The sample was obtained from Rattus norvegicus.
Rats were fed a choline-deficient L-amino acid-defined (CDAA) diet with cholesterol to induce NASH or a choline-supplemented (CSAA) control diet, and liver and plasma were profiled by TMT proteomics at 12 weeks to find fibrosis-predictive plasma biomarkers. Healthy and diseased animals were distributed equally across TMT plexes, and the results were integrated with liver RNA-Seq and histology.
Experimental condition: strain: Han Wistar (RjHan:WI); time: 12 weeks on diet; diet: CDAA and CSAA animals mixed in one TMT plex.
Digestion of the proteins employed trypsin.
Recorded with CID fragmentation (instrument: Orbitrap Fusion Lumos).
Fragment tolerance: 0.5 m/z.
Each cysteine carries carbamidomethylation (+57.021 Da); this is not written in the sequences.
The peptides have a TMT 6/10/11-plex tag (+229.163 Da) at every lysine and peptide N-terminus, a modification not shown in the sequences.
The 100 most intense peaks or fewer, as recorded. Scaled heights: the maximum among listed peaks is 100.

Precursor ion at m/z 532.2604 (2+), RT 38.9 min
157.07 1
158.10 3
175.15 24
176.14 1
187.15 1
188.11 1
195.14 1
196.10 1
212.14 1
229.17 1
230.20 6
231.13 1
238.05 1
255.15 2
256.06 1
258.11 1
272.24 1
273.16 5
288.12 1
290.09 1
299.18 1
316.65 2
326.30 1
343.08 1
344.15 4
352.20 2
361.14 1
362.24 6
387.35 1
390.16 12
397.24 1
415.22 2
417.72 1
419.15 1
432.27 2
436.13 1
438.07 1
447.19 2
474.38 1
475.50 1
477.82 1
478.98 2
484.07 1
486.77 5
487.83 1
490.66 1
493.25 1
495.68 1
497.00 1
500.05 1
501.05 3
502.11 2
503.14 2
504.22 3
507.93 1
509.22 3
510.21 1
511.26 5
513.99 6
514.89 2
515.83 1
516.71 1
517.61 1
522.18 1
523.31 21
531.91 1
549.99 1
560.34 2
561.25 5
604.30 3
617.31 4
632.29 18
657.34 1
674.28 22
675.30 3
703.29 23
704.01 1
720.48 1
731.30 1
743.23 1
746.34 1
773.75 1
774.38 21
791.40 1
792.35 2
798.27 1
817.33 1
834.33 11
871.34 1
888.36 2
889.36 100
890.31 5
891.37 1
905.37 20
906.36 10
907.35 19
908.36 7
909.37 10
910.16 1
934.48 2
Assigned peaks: 889.36 is b8; 175.15 is y1; 703.29 is b6; 674.28 is y8; 774.38 is b7; 523.31 is parent-H2O++; 632.29 is b5; 390.16 is b1; 362.24 is a1; 890.31 is b8 isotope; 561.25 is b4; 273.16 is y2-NH3; 344.15 is y3-NH3; 617.31 is y7; 504.22 is b3; 604.30 is a5; 158.10 is y1-NH3; 447.19 is b2
Peptide matches:
- CGGGAAADR [confident]
Molecular formula: C38[13C]4H71N14[15N]O15S; Calculated monoisotopic mass: 1062.5079 Da; Bond coverage: 8 of 8; Protein: Aldehyde dehydrogenase, mitochondrial (Aldh2, P11884); Residues: 388-396; Taxon: Rattus norvegicus; Neutral mass: 1062.506 Da; Stretches of unproven order: none